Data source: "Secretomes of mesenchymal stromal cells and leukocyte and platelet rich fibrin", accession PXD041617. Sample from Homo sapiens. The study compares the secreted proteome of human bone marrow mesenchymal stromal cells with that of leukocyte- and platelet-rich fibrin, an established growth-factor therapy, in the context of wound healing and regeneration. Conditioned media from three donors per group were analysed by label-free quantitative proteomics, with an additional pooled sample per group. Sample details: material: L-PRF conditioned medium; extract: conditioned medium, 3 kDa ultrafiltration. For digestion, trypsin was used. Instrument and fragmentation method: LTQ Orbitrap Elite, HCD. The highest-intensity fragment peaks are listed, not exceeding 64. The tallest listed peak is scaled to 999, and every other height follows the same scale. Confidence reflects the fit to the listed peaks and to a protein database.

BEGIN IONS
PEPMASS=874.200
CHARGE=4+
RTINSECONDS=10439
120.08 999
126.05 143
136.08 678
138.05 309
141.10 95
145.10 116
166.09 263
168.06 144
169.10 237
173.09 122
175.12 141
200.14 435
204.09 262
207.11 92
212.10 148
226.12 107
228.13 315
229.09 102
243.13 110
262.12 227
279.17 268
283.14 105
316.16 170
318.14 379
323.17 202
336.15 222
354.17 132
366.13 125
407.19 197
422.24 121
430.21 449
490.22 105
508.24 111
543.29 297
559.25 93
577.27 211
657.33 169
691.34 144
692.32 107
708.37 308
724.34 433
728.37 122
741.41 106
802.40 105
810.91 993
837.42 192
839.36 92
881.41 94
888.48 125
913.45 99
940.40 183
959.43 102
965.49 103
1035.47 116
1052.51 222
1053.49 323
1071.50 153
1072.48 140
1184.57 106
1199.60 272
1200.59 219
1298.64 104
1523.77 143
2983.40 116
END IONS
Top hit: LGSLQELFLDSNNISELPPQVFSQLFC[+57.0215]LER (90%)
Modified residues: carbamidomethylation on C27; Formula: C157H245N39O49S; Calculated monoisotopic mass: 3492.7599 Da; Intensity explained: 34%; Backbone bonds with an ion: 12 of 29; From protein: Carboxypeptidase N subunit 2 (CPN2, P22792); Protein's organism: Homo sapiens; Measured neutral mass: 3492.771 Da; Stretches of unproven order: L1-L7, L9-L17, P19-Q20, C27-E29
Assignments: 120.08 = F immonium; 810.91 = y13++; 724.34 = y5; 1199.60 = y9; 1052.51 = y8; 577.27 = y4; 323.17 = int. PPQ; 837.42 = y6; 1523.77 = y12; 175.12 = y1; 888.48 = b8; 422.24 = int. PPQV; 1035.47 = y8-NH3; 741.41 = b7; 802.40 = y13-NH3++; 1298.64 = y10; 965.49 = y7